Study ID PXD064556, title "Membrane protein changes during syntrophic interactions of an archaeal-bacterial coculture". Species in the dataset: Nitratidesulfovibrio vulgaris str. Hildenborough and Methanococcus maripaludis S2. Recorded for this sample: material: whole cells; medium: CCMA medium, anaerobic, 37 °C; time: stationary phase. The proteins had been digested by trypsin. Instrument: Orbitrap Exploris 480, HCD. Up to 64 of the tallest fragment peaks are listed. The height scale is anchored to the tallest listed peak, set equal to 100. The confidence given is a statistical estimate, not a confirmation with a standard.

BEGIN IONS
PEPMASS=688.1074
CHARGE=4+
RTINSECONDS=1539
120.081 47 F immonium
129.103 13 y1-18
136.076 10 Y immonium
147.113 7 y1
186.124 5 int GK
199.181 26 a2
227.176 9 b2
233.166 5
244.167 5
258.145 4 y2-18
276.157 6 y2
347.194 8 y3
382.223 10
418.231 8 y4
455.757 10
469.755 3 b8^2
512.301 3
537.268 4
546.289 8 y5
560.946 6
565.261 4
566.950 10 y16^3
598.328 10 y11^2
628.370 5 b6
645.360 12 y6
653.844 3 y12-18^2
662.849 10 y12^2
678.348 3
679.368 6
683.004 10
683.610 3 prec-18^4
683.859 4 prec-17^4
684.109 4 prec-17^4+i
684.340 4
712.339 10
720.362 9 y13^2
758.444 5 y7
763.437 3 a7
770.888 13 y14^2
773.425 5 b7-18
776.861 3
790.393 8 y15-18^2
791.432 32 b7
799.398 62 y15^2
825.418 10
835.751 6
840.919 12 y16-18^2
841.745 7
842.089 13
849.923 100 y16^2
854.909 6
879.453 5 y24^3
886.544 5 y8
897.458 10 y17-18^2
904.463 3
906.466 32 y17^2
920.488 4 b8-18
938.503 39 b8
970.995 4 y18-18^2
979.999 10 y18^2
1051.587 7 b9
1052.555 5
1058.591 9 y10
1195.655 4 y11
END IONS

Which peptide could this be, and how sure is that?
{"LLGKDTYFLTGTDEHGDKIVQAAEK": 0.99}